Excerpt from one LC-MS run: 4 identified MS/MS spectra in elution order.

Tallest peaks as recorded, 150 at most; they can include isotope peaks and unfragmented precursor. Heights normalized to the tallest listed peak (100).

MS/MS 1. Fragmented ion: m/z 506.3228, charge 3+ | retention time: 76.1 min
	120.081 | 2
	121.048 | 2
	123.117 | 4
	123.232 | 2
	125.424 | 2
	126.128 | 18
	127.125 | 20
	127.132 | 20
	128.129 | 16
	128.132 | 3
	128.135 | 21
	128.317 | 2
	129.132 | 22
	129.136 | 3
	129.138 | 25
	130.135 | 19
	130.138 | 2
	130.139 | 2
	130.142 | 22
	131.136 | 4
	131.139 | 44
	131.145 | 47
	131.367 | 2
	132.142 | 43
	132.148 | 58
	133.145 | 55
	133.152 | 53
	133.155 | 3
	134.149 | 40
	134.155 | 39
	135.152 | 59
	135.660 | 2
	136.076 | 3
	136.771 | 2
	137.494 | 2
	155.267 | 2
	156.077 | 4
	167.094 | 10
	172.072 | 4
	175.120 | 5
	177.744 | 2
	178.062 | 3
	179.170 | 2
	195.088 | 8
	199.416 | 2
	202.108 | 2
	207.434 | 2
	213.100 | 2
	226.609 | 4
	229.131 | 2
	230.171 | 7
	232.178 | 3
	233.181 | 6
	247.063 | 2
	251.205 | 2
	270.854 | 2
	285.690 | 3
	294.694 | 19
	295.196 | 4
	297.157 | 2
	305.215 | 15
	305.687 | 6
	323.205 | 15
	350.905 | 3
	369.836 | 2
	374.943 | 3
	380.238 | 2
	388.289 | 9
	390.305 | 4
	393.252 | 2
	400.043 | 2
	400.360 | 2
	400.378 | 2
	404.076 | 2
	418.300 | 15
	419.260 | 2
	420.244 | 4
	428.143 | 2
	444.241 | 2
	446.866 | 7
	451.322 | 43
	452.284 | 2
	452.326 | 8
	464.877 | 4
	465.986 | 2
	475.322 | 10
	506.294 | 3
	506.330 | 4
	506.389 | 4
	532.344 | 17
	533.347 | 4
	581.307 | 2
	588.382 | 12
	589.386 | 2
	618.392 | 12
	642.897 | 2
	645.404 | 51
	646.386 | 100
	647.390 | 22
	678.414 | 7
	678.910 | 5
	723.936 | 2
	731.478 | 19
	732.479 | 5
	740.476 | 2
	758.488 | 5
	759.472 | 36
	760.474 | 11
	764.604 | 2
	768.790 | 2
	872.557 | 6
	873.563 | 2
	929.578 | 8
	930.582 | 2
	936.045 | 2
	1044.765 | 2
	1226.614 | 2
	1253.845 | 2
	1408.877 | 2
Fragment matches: 451.322 (y1 +K[TMTpro]), 588.382 (y2 +H), 294.694 (y2^2), 645.404 (y3 +G), 323.205 (y3^2), 758.488 (y4 +I), 418.300 (b1 +[TMTpro]-L), 475.322 (b2 +G), 532.344 (b3 +G), 646.386 (b4 +N), 759.472 (b5 +L), 872.557 (b6 +I), 929.578 (b7 +G), 740.476 (y4-18), 390.305 (a1), 618.392 (a4), 731.478 (a5), 167.094 (internal GH-28), 172.072 (internal GN), 195.088 (internal GH), 305.215 (whole tag), 126.128 (reporter), 127.125 (reporter), 127.132 (reporter), 128.129 (reporter), 128.132 (reporter), 128.135 (reporter), 129.132 (reporter), 129.136 (reporter), 129.138 (reporter), 130.135 (reporter), 130.138 (reporter), 130.139 (reporter), 130.142 (reporter), 131.136 (reporter), 131.139 (reporter), 131.145 (reporter), 132.142 (reporter), 132.148 (reporter), 133.145 (reporter), 133.152 (reporter), 133.155 (reporter), 134.149 (reporter), 134.155 (reporter), 135.152 (reporter), 295.196 (y2^2 iso1), 452.326 (y1 iso1), 533.347 (b3 iso1), 589.386 (y2 iso1), 647.390 (b4 iso1), 732.479 (a5 iso1), 760.474 (b5 iso1), 873.563 (b6 iso1), 930.582 (b7 iso1)
Sequences that fit:
* [TMTpro]-LGGNLIGHK[TMTpro], 99%
PTMs: a TMTpro tag on the N-terminus and a TMTpro tag on K9; Molecular formula: C56[13C]14H119N15[15N]4O17; Theoretical neutral mass: 1515.9382 Da; Intensity explained: 86%; From protein: Zinc finger and BTB domain-containing protein 43 (Zbtb43, Q9DAI4)

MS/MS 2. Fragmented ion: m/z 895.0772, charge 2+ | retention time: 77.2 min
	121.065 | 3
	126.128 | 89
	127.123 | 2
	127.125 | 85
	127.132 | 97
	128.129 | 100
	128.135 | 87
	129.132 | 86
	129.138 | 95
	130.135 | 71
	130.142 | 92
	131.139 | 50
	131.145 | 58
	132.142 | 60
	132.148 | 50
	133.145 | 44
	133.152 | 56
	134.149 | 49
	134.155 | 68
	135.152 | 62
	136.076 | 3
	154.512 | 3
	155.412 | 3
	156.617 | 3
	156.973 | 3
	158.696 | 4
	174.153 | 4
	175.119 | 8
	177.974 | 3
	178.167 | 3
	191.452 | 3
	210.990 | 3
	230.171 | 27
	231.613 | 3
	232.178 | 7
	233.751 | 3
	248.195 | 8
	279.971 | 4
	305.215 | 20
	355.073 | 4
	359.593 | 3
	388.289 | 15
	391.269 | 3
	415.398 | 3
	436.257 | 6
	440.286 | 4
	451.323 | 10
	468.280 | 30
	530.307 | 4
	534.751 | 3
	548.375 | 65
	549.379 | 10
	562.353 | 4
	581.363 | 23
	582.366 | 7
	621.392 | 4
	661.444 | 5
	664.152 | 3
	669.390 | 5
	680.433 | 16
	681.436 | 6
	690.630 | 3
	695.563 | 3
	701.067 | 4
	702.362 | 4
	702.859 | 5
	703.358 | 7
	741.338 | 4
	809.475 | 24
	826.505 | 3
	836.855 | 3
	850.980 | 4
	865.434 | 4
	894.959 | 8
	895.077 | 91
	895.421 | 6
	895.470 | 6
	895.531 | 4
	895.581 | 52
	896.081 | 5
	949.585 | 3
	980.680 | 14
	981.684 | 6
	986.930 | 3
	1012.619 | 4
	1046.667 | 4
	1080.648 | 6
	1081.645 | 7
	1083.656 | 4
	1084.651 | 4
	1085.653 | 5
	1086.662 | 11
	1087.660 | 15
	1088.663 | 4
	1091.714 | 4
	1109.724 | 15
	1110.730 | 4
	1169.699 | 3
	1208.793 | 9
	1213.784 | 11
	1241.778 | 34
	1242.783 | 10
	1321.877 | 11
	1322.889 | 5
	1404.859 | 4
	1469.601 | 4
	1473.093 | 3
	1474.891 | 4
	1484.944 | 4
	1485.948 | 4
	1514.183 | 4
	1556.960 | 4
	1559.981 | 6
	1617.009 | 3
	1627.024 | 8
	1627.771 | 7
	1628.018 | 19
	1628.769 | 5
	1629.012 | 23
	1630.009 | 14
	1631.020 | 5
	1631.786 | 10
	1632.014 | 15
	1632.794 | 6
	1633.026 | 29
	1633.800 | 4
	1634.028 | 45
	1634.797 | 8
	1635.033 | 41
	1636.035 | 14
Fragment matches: 451.323 (y1 +K[TMTpro]), 548.375 (y2 +P), 980.680 (y3 +K[TMTpro]), 1109.724 (y4 +E), 1208.793 (y5 +V), 1321.877 (y6 +L), 661.444 (y6^2), 468.280 (b1 +[TMTpro]-Y), 581.363 (b2 +L), 680.433 (b3 +V), 809.475 (b4 +E), 1241.778 (b5 +K[TMTpro]), 621.392 (b5^2), 1091.714 (y4-18), 440.286 (a1), 1213.784 (a5), 895.077 (parent^2), 136.076 (imm Y), 305.215 (whole tag), 126.128 (reporter), 127.123 (reporter), 127.125 (reporter), 127.132 (reporter), 128.129 (reporter), 128.135 (reporter), 129.132 (reporter), 129.138 (reporter), 130.135 (reporter), 130.142 (reporter), 131.139 (reporter), 131.145 (reporter), 132.142 (reporter), 132.148 (reporter), 133.145 (reporter), 133.152 (reporter), 134.149 (reporter), 134.155 (reporter), 135.152 (reporter), 549.379 (y2 iso1), 582.366 (b2 iso1), 681.436 (b3 iso1), 981.684 (y3 iso1), 1110.730 (y4 iso1), 1242.783 (b5 iso1), 1322.889 (y6 iso1)
Sequences that fit:
* [TMTpro]-YLVEK[TMTpro]PK[TMTpro], 99%
PTMs: a TMTpro tag on the N-terminus, a TMTpro tag on K5 and a TMTpro tag on K7; Molecular formula: C66[13C]21H144N12[15N]6O20; Theoretical neutral mass: 1788.1331 Da; Intensity explained: 73%; From protein: Actin-related protein 10 (Actr10, Q9QZB7)

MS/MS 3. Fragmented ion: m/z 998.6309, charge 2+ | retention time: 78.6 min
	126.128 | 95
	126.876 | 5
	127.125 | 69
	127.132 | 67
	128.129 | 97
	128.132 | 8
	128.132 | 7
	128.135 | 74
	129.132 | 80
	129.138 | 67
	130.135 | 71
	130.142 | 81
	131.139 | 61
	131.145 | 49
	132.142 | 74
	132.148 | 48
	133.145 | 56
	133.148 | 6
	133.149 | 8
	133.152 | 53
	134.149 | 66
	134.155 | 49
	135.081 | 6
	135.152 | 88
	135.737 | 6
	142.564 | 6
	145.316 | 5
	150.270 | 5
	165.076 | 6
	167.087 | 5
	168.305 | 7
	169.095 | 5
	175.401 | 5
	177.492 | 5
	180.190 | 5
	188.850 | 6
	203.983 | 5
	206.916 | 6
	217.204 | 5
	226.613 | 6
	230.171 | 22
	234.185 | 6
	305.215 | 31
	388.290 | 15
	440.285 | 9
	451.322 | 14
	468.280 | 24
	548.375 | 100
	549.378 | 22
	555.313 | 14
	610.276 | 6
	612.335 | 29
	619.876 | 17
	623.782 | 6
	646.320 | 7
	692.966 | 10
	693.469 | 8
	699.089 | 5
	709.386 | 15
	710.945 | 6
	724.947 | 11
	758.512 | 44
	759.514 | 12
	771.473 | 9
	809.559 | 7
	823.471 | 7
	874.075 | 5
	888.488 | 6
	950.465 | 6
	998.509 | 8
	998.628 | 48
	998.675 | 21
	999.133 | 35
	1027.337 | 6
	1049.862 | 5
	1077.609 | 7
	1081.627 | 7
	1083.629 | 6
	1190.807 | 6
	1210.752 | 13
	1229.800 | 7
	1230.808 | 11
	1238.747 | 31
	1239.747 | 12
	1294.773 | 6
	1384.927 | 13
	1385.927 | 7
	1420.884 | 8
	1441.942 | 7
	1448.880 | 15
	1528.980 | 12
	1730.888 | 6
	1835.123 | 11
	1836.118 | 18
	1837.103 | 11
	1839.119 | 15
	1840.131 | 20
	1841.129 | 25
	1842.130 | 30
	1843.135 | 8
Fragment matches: 451.322 (y1 +K[TMTpro]), 548.375 (y2 +P), 758.512 (y4 +PL), 1190.807 (y5 +K[TMTpro]), 1384.927 (y7 +PP), 692.966 (y7^2), 1441.942 (y8 +G), 1528.980 (y9 +S), 468.280 (b1 +[TMTpro]-Y), 555.313 (b2 +S), 612.335 (b3 +G), 709.386 (b4 +P), 1238.747 (b6 +PK[TMTpro]), 619.876 (b6^2), 1448.880 (b8 +PL), 724.947 (b8^2), 440.285 (a1), 1210.752 (a6), 1420.884 (a8), 998.628 (parent^2), 305.215 (whole tag), 126.128 (reporter), 127.125 (reporter), 127.132 (reporter), 128.129 (reporter), 128.132 (reporter), 128.132 (reporter), 128.135 (reporter), 129.132 (reporter), 129.138 (reporter), 130.135 (reporter), 130.142 (reporter), 131.139 (reporter), 131.145 (reporter), 132.142 (reporter), 132.148 (reporter), 133.145 (reporter), 133.148 (reporter), 133.149 (reporter), 133.152 (reporter), 134.149 (reporter), 134.155 (reporter), 135.152 (reporter), 549.378 (y2 iso1), 693.469 (y7^2 iso1), 759.514 (y4 iso1), 999.133 (parent^2 iso1), 1239.747 (b6 iso1), 1385.927 (y7 iso1)
Sequences that fit:
* [TMTpro]-YSGPPK[TMTpro]PLPK[TMTpro], 99%
PTMs: a TMTpro tag on the N-terminus, a TMTpro tag on K6 and a TMTpro tag on K10; Molecular formula: C76[13C]21H157N15[15N]6O22; Theoretical neutral mass: 1995.2339 Da; Intensity explained: 81%; From protein: NPC intracellular cholesterol transporter 1 (Npc1, O35604)

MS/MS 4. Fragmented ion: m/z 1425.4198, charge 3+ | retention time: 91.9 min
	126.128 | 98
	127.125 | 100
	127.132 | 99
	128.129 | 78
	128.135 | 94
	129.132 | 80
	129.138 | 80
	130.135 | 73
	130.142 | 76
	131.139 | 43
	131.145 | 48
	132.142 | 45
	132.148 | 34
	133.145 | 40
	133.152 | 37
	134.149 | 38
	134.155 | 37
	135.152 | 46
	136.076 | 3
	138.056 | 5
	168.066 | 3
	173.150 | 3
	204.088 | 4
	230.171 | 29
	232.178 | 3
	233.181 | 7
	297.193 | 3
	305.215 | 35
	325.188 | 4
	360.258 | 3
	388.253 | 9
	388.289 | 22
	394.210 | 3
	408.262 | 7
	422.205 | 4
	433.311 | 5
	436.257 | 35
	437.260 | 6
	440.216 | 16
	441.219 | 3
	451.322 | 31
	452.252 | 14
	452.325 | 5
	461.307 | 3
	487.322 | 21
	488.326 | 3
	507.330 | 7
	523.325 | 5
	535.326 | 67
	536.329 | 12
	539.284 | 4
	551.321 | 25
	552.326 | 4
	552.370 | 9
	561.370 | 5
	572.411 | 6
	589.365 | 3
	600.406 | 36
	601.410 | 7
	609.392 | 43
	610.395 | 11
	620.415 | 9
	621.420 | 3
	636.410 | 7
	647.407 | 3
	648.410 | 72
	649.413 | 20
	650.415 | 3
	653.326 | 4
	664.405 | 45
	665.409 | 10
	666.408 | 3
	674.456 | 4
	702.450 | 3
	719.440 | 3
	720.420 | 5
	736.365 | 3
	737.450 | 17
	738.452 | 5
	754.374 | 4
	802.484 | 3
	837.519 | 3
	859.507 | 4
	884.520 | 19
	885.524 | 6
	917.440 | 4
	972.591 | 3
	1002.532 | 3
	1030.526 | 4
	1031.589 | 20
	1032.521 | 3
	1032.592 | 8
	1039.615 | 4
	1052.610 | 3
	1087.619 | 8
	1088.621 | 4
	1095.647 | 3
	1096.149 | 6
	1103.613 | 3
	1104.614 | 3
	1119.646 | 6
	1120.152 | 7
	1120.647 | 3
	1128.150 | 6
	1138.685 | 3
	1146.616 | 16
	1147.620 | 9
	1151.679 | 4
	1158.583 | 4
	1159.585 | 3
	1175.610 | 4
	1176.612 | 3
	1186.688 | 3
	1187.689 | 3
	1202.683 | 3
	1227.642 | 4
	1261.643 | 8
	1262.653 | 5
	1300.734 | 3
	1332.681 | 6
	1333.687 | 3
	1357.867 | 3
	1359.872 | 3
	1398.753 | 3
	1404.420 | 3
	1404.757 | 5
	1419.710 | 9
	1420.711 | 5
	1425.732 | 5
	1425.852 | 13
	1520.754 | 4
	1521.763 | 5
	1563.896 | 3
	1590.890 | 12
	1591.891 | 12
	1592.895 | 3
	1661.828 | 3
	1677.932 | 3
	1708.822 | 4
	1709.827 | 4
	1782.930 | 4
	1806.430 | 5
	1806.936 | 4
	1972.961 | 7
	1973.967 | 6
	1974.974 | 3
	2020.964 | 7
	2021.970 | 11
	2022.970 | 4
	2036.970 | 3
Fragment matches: 451.322 (y1 +K[TMTpro]), 552.370 (y2 +T), 609.392 (y3 +G), 737.450 (y4 +Q), 884.520 (y5 +F), 1031.589 (y6 +F), 1146.616 (y7 +D), 1261.643 (y8 +D), 1332.681 (y9 +A), 1419.710 (y10 +S), 1520.754 (y11 +T), 2036.970 (y16), 436.257 (b1 +[TMTpro]-M), 535.326 (b2 +V), 648.410 (b3 +I), 802.484 (b5 +PG), 859.507 (b6 +G), 972.591 (b7 +I), 1087.619 (b8 +D), 1186.688 (b9 +V), 1300.734 (b10 +N), 1677.932 (b13 +TYL), 1119.646 (b15^2 +QK[TMTpro]), 433.311 (y1-18), 719.440 (y4-18), 720.420 (y4-17), 1972.961 (y16-64), 1202.683 (b17-18^2), 408.262 (a1), 507.330 (a2), 620.415 (a3), 325.188 (internal IPGG), 440.216 (internal PGGID), 539.284 (internal PGGIDV), 561.370 (internal QK[TMTpro]), 674.456 (internal LQK[TMTpro]), 837.519 (internal YLQK[TMTpro]), 136.076 (imm Y), 305.215 (whole tag), 126.128 (reporter), 127.125 (reporter), 127.132 (reporter), 128.129 (reporter), 128.135 (reporter), 129.132 (reporter), 129.138 (reporter), 130.135 (reporter), 130.142 (reporter), 131.139 (reporter), 131.145 (reporter), 132.142 (reporter), 132.148 (reporter), 133.145 (reporter), 133.152 (reporter), 134.149 (reporter), 134.155 (reporter), 135.152 (reporter), 437.260 (b1 iso1), 441.219 (internal PGGID iso1), 452.325 (y1 iso1), 536.329 (b2 iso1), 610.395 (y3 iso1), 621.420 (a3 iso1), 649.413 (b3 iso1), 650.415 (b3 iso2), 738.452 (y4 iso1), 885.524 (y5 iso1), 1032.592 (y6 iso1), 1088.621 (b8 iso1), 1120.152 (b15^2 iso1), 1120.647 (b15^2 iso2), 1147.620 (y7 iso1), 1187.689 (b9 iso1), 1262.653 (y8 iso1), 1333.687 (y9 iso1), 1420.711 (y10 iso1), 1521.763 (y11 iso1), 1973.967 (y16-64 iso1), 1974.974 (y16-64 iso2)
Sequences that fit:
* [TMTpro]-MVIPGGIDVNTYLQK[TMTpro]PSQGM[Oxidation]TSADDFFQGTK[TMTpro], 98%
PTMs: a TMTpro tag on the N-terminus, a TMTpro tag on K15, oxidation on M20 and a TMTpro tag on K31; Molecular formula: C171[13C]21H304N40[15N]6O58S2; Theoretical neutral mass: 4273.2221 Da; Intensity explained: 79%; From protein: Dihydropyrimidinase-related protein 1 (Crmp1, P97427)

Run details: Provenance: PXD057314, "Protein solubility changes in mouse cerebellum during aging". Source species: Mus musculus. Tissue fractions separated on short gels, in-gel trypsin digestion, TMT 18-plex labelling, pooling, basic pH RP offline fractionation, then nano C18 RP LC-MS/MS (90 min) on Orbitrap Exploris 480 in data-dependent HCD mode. Recorded for this sample: run type: fraction series; material: cerebellum; fraction: 30. Protease for the digest: trypsin. How were the spectra acquired? On Orbitrap Exploris 480, using HCD.